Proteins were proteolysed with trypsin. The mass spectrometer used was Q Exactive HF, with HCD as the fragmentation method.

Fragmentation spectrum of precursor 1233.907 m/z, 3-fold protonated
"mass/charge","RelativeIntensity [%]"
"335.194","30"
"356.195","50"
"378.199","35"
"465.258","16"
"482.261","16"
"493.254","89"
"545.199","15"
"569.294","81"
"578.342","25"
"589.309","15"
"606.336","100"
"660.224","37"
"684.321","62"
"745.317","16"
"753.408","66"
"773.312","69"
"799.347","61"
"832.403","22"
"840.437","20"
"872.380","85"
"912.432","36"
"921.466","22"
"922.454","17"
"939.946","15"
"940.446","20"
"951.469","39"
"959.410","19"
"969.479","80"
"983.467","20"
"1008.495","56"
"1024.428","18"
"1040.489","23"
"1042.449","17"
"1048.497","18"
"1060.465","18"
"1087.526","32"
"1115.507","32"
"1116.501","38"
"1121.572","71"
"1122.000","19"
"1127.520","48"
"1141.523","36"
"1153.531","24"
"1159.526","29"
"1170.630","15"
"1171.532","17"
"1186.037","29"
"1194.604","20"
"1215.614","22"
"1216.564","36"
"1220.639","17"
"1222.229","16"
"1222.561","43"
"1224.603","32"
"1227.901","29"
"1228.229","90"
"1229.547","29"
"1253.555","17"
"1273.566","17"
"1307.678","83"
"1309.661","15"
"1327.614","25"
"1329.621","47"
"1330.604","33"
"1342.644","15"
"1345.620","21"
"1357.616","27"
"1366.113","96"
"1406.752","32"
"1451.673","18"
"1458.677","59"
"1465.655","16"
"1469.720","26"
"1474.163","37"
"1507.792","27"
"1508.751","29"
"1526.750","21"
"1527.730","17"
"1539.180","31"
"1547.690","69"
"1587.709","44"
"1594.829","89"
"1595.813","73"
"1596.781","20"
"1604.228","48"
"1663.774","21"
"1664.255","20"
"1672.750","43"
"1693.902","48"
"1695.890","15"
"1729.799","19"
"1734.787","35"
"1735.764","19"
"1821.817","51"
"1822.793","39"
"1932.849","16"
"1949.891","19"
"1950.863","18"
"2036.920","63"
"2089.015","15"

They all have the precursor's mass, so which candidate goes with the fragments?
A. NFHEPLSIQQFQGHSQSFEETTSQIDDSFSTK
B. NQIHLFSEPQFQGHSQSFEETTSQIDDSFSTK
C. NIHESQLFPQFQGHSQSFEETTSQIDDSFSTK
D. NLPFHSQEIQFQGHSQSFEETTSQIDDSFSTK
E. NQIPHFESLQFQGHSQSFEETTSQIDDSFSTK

Option B. Matches (b and y ions) = 25 for A, 35 for B, 27 for C, 25 for D and 27 for E.

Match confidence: confident
Marked peaks: y3 335.194 | y4 482.261 | y5 569.294 | y6 684.321 | y7 799.347 | y8 912.432 | y9 1040.489 | y10 1127.520 | y12 1329.621 | y13 1458.677 | y14 1587.709 | y15 1734.787 | y16 1821.817 | y17 1949.891 | y18 2036.920 | y22^2 1253.555 | y24^2 1366.113 | y26^2 1474.163 | y27^2 1547.690 | y28^2 1604.228 | y29^2 1672.750 | y29^3 1115.507 | b3 356.195 | b4 493.254 | b5 606.336 | b6 753.408 | b7 840.437 | b8 969.479 | b10 1194.604 | b12 1469.720 | b13 1526.750 | b14^2 832.403 | b16^2 939.946 | b17^2 983.467 | b20^2 1186.037 | b23^2 1330.604 | y17-NH3 1932.849 | y24-NH3^2 1357.616 | y26-NH3^2 1465.655 | y27-NH3^2 1539.180 | y29-NH3^2 1664.255 | b5-NH3 589.309 | b8-H2O 951.469 | b13-H2O 1508.751 | b18-NH3^2 1048.497 | a4 465.258 | a5 578.342 | precursor-H2O^3 1227.901 | precursor-NH3^3 1228.229 | b16^2 iso1 940.446